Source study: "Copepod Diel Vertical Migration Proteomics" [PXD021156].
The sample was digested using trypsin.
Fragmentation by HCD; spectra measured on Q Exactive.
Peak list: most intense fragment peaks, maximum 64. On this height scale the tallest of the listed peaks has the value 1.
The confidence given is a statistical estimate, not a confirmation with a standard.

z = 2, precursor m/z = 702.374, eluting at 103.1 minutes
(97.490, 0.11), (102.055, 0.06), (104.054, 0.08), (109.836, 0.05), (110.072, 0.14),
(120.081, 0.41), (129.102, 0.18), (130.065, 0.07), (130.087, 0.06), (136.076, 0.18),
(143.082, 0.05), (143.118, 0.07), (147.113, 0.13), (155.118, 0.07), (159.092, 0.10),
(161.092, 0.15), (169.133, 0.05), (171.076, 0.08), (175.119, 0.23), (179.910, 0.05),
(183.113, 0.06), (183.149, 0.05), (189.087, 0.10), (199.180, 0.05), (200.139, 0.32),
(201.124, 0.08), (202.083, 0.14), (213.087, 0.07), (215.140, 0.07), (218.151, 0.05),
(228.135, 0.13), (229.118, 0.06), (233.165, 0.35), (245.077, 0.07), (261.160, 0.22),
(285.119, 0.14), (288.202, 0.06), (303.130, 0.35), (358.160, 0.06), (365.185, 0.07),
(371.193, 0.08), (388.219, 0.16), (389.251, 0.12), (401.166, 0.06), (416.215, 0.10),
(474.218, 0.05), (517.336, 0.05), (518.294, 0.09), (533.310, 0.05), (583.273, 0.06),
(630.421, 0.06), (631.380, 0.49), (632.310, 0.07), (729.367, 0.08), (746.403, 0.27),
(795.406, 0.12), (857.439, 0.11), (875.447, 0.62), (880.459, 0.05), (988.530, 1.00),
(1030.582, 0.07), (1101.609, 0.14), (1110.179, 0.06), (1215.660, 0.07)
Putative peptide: TSNILEDLETLR, very high
Chemical formula: C59H102N16O23
Bond coverage: 10 of 11
Measured neutral mass: 1402.733 Da
Peaks accounted for:
(97.490, 0.11) [?], (102.055, 0.06) [E immonium], (104.054, 0.08) [?], (109.836, 0.05) [?], (110.072, 0.14) [?],
(120.081, 0.41) [?], (129.102, 0.18) [?], (130.065, 0.07) [?], (130.087, 0.06) [?], (136.076, 0.18) [?],
(143.082, 0.05) [?], (143.118, 0.07) [?], (147.113, 0.13) [?], (155.118, 0.07) [?], (159.092, 0.10) [?],
(161.092, 0.15) [a2], (169.133, 0.05) [?], (171.076, 0.08) [b2-H2O], (175.119, 0.23) [y1], (179.910, 0.05) [?],
(183.113, 0.06) [?], (183.149, 0.05) [?], (189.087, 0.10) [b2], (199.180, 0.05) [?], (200.139, 0.32) [internal-NI-CO],
(201.124, 0.08) [internal-DL-CO], (202.083, 0.14) [internal-SN], (213.087, 0.07) [?], (215.140, 0.07) [internal-TL], (218.151, 0.05) [?],
(228.135, 0.13) [internal-NI], (229.118, 0.06) [internal-DL], (233.165, 0.35) [?], (245.077, 0.07) [internal-ED], (261.160, 0.22) [?],
(285.119, 0.14) [b3-H2O], (288.202, 0.06) [y2], (303.130, 0.35) [b3], (358.160, 0.06) [internal-LED], (365.185, 0.07) [?],
(371.193, 0.08) [?], (388.219, 0.16) [a4], (389.251, 0.12) [y3], (401.166, 0.06) [?], (416.215, 0.10) [b4],
(474.218, 0.05) [?], (517.336, 0.05) [?], (518.294, 0.09) [y4], (533.310, 0.05) [?], (583.273, 0.06) [?],
(630.421, 0.06) [?], (631.380, 0.49) [y5], (632.310, 0.07) [?], (729.367, 0.08) [?], (746.403, 0.27) [y6],
(795.406, 0.12) [?], (857.439, 0.11) [y7-H2O], (875.447, 0.62) [y7], (880.459, 0.05) [?], (988.530, 1.00) [y8],
(1030.582, 0.07) [?], (1101.609, 0.14) [y9], (1110.179, 0.06) [?], (1215.660, 0.07) [y10]